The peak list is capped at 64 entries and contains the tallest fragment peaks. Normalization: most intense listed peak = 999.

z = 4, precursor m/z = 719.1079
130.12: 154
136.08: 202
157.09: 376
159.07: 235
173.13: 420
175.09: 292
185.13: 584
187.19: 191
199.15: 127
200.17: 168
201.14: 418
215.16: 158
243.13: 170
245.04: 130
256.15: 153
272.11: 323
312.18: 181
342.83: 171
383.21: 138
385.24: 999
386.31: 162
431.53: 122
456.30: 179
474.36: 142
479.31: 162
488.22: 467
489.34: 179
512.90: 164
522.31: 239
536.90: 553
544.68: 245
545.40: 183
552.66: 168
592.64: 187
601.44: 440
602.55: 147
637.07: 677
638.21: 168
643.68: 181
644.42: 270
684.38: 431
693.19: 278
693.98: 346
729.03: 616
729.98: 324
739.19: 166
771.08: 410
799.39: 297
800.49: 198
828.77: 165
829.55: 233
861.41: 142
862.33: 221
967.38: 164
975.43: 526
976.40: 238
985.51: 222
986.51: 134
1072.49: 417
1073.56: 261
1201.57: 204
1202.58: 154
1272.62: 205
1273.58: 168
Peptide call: IADRM(+15.99)EENLESIALAESWDNGKPIR - 99%
Theoretical neutral mass: 2872.4025 Da; Precursor error: -0.0 ppm; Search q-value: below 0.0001; Precursor neutral mass: 2872.402 Da
Peak annotations:
  157.09 a(2) or y(1)-H2O
  159.07 imm W
  175.09 y(1)
  185.13 b(2)
  272.11 a(3)
  342.83 y(6)++
  385.24 y(3)
  386.31 y(3) isotope
  456.30 b(4)
  488.22 b(8)++
  536.90 y(9)++
  544.68 b(9)++
  601.44 y(10)++
  637.07 y(11)++
  684.38 y(6)
  693.19 y(12)++
  729.03 y(13)++
  799.39 y(7)
  800.49 y(7) isotope
  861.41 b(7)
  975.43 b(8)
  976.40 b(8) isotope
  985.51 y(8)
  986.51 y(8) isotope
  1072.49 y(9)
  1073.56 y(9) isotope
  1201.57 y(10)
  1202.58 y(10) isotope
  1272.62 y(11)
  1273.58 y(11) isotope

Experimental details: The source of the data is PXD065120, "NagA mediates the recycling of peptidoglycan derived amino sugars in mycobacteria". Taxon: Mycolicibacterium smegmatis. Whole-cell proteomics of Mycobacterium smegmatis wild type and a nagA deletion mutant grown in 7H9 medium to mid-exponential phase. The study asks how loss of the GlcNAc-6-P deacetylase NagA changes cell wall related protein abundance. Recorded for this sample: material: whole cells; medium: Middlebrook 7H9; time: mid-exponential phase (OD600 0.8); genotype: nagA deletion mutant. Proteolysis was carried out with trypsin. The instrument was Orbitrap Fusion. The fragment scans are low resolution (about ±0.5 m/z).